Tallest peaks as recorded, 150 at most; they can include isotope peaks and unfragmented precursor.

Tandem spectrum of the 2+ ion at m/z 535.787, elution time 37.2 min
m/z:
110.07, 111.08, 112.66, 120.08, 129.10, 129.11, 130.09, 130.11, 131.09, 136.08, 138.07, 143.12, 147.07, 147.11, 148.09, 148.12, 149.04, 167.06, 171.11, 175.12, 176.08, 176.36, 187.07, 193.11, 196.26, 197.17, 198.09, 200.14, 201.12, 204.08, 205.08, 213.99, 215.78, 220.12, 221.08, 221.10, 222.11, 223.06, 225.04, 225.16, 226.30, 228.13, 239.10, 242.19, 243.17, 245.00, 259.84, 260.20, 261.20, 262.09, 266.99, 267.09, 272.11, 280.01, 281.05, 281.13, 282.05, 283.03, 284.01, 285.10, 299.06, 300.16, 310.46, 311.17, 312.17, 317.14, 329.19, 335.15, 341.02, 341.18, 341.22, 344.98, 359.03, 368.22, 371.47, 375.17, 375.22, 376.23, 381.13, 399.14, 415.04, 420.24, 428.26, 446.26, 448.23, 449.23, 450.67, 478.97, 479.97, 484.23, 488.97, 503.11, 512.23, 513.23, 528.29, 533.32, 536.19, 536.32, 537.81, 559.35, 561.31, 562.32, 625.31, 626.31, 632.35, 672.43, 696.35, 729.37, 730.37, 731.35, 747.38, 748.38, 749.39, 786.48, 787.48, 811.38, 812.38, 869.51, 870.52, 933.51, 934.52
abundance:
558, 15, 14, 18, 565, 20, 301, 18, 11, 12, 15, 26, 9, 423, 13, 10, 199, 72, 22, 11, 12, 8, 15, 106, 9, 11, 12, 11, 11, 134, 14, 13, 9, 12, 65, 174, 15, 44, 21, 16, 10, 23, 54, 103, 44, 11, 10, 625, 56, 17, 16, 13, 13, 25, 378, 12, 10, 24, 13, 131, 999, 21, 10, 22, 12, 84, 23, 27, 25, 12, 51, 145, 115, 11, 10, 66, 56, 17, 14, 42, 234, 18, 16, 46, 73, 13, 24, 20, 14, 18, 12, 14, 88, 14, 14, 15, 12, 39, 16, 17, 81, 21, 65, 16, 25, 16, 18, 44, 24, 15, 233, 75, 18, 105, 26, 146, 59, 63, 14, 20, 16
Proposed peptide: HM(ox)NLLADLK
Posterior probability: 99%
Elemental formula: C46H79N13O14S; Monoisotopic mass: 1069.5590 Da; Intensity explained: 57%; Neutral mass: 1069.559 Da; Order not shown by the fragments: none
Assigned peaks:
110.07: imm(H)
111.08: imm(H) isotope
129.10: y1-H2O
130.09: y1-NH3
130.11: y1-H2O isotope
131.09: y1-NH3 isotope
147.11: y1
148.12: y1 isotope
221.10: b2-CH4SO
222.11: b2-CH4SO isotope
242.19: y2-H2O
243.17: y2-NH3
260.20: y2
261.20: y2 isotope
267.09: b2-H2O
285.10: b2
300.16: internal LAD
335.15: b3-CH4SO
341.22: internal NLL
375.17: internal M(ox)NL
375.22: y3
376.23: y3 isotope
381.13: b3-H2O
399.14: b3
428.26: y4-H2O
446.26: y4
448.23: b4-CH4SO
449.23: b4-CH4SO isotope
484.23: a4
512.23: b4
513.23: b4 isotope
559.35: y5
561.31: b5-CH4SO
562.32: b5-CH4SO isotope
625.31: b5
632.35: b6-CH4SO
672.43: y6
696.35: b6
747.38: b7-CH4SO
748.38: b7-CH4SO isotope
749.39: b7-CH4SO 2nd isotope
786.48: y7
787.48: y7 isotope
811.38: b7
812.38: b7 isotope
869.51: y8-CH4SO
870.52: y8-CH4SO isotope
933.51: y8
934.52: y8 isotope

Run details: This sample is of Homo sapiens origin. Enzyme: trypsin. How were the ions fragmented? By HCD.